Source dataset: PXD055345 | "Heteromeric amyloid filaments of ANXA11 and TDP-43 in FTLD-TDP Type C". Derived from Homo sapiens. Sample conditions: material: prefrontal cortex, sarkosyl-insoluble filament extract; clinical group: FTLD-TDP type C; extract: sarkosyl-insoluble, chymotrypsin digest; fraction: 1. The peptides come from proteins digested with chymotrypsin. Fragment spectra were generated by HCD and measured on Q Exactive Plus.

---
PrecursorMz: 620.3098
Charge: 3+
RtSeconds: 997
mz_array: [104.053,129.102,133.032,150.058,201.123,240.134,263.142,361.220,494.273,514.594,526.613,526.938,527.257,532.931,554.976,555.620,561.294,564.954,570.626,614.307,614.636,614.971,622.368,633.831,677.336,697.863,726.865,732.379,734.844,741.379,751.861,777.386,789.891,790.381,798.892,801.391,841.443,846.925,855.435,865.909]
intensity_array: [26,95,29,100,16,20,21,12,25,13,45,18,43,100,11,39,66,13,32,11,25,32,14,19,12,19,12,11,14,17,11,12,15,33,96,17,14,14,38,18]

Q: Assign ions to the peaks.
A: 150.058: y1 +M | 263.142: y2 +I | 751.861: y12++ | 801.391: y13++ +V | 865.909: y14++ +E | 494.273: b4 | 622.368: b5 +K | 361.220: b6++ +V | 633.831: b10++ | 697.863: b11++ +Q | 741.379: b12++ +S | 798.892: b13++ +D | 855.435: b14++ +I | 240.134: b2-H2O | 732.379: b12-H2O++ | 789.891: b13-H2O++ | 790.381: b13-NH3++ | 846.925: b14-NH3++ | 614.307: p-H2O+++ | 614.636: p-NH3+++ | 104.053: M immonium | 614.971: p-NH3+++ isotope

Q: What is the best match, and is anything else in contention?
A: KEVHKVQEC[+57.0215]KQSDIM
Conf.: confident, 99%

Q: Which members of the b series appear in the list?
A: b4, b5, b6, b10, b11, b12, b13 and b14.